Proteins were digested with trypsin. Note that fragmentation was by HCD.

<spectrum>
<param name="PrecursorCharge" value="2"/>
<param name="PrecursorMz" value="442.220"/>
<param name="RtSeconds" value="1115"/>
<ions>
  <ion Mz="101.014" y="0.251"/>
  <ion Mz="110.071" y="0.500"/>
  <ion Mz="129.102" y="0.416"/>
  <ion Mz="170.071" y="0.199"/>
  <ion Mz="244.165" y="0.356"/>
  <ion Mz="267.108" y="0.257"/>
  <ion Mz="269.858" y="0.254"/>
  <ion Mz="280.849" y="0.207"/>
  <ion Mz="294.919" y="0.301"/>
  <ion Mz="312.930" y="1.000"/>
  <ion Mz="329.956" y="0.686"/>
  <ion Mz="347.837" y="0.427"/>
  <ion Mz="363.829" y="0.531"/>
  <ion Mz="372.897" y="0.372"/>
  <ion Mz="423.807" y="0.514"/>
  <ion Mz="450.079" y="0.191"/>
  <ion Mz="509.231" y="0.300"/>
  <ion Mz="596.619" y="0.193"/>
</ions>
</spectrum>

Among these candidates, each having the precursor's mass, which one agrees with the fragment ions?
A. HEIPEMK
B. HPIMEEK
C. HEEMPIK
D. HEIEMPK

Final answer: D, HEIEMPK.

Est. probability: 0.90
Fragment matches: 110.071 is imm H | 129.102 is y1-H2O | 244.165 is y2 | 267.108 is b2 | 509.231 is b4